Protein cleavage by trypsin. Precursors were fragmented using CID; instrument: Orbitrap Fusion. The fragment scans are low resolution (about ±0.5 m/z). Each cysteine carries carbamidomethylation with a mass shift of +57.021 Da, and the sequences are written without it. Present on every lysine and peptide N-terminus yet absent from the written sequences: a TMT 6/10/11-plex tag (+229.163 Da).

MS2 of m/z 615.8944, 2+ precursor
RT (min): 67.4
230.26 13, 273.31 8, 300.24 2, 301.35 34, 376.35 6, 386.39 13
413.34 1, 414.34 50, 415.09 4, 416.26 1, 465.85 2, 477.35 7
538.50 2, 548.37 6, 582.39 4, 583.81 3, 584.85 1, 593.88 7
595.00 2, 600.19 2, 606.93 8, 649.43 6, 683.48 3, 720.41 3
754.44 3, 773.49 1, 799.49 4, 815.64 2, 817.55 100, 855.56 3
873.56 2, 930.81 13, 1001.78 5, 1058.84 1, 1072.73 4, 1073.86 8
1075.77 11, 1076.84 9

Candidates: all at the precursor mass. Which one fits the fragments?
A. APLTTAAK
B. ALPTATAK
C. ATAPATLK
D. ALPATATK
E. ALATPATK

Answer: D
b and y ions matched to peaks: 6 for A, 10 for B, 6 for C, 14 for D and 11 for E.

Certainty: almost certain, 99%
Ions assigned: 273.31 a1 | 301.35 b1 | 376.35 y1 | 386.39 a2 | 414.34 b2 | 477.35 y2 | 548.37 y3 | 582.39 b4 | 606.93 parent-H2O(2+) | 649.43 y4 | 683.48 b5 | 720.41 y5 | 754.44 b6 | 799.49 y6-H2O | 817.55 y6 | 855.56 b7 | 930.81 y7